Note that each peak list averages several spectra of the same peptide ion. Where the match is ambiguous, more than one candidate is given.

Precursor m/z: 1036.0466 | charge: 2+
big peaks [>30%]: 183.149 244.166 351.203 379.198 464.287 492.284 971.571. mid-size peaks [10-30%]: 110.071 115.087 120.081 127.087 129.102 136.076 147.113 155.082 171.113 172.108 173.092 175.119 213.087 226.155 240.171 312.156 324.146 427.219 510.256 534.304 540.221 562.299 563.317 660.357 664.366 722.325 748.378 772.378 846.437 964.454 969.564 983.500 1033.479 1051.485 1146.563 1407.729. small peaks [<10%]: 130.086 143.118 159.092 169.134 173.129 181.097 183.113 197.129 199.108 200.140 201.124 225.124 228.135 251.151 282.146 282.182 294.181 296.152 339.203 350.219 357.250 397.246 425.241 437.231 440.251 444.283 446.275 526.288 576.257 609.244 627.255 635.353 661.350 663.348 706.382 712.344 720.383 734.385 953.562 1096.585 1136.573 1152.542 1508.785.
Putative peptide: E(-18.01)IGPLATPDVLHWTDSLPK
Chance of being right: 0.99
Modified residues: cyclisation to pyroglutamate on E1
Calculated monoisotopic mass: 2070.0786 Da
Intensity explained: 55%
Order not shown by the fragments: E1-I2, P8-V10, T14-D15
Ions assigned: 110.07 [imm. H], 129.10 [y1-H2O], 130.09 [y1-NH3], 147.11 [y1], 159.09 [imm. W], 197.13 [a2], 225.12 [b2], 226.16 [y2-H2O], 244.17 [y2], 282.15 [b3], 282.18 [int. PLA], 312.16 [int. PDV], 339.20 [int. GPLA], 350.22 [int. VLH], 351.20 [a4], 357.25 [y3], 379.20 [b4], 425.24 [int. PDVL], 437.23 [int. LHW], 444.28 [y4], 464.29 [a5], 492.28 [b5], 540.22 [int. HWTD], 562.30 [int. PDVLH], 563.32 [b6], 660.36 [y6], 661.35 [y6+i], 664.37 [b7], 748.38 [int. PDVLHW], 846.44 [y7], 983.50 [y8], 1096.59 [y9], 1407.73 [y12], 1508.79 [y13]

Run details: The sample is from Escherichia coli. Method used for fragmentation: HCD.